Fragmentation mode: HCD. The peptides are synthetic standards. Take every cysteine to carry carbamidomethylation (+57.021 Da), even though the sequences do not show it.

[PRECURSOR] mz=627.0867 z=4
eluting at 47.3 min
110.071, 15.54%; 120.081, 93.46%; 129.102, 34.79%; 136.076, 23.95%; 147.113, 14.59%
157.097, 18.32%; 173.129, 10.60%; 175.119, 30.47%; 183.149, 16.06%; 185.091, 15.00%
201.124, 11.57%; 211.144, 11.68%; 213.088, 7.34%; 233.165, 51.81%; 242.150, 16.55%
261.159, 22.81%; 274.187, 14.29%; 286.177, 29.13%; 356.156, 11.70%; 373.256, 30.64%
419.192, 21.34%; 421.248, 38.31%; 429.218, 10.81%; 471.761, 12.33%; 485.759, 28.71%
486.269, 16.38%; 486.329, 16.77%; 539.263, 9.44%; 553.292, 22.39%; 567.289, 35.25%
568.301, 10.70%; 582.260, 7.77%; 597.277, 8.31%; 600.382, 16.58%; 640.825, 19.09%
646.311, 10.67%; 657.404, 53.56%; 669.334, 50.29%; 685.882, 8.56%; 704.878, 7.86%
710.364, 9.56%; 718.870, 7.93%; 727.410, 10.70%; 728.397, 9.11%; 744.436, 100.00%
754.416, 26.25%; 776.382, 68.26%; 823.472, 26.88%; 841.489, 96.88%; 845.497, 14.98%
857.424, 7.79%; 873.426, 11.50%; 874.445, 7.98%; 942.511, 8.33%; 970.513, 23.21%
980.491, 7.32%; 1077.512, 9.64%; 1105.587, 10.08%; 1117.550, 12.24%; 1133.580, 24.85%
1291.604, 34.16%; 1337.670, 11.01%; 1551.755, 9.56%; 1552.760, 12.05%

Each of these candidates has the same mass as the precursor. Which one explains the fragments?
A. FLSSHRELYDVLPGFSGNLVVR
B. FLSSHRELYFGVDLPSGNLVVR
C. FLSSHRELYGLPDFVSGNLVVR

Pick B, FLSSHRELYFGVDLPSGNLVVR. Ion types: b and y; matched: 14 for A, 21 for B and 15 for C.

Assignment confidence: almost certain
What each peak is:
| m/z | ion |
|---|---|
| 175.119 | y1 +R |
| 274.187 | y2 +V |
| 373.256 | y3 +V |
| 600.382 | y5 +NL |
| 657.404 | y6 +G |
| 744.436 | y7 +S |
| 841.489 | y8 +P |
| 421.248 | y8^2+ |
| 261.159 | b2 +FL |
| 857.424 | b7 |
| 429.218 | b7^2+ |
| 970.513 | b8 +L |
| 485.759 | b8^2+ |
| 1133.580 | b9 +Y |
| 567.289 | b9^2+ |
| 640.825 | b10^2+ +F |
| 1337.670 | b11 +G |
| 669.334 | b11^2+ |
| 718.870 | b12^2+ +V |
| 1551.755 | b13 +D |
| 776.382 | b13^2+ |
| 727.410 | y7-NH3 |
| 823.472 | y8-H2O |
| 233.165 | a2 |
| 942.511 | a8 |
| 129.102 | internal GV-CO |
| 157.097 | internal GV |
| 173.129 | internal LS-CO |
| 183.149 | internal LP-CO |
| 185.091 | internal PS |
| 201.124 | internal LS |
| 211.144 | internal LP |
| 356.156 | internal PSGN |
| 419.192 | internal FGVD |
| 110.071 | immonium H |
| 120.081 | immonium F |
| 136.076 | immonium Y |
| 1552.760 | b13 isotope |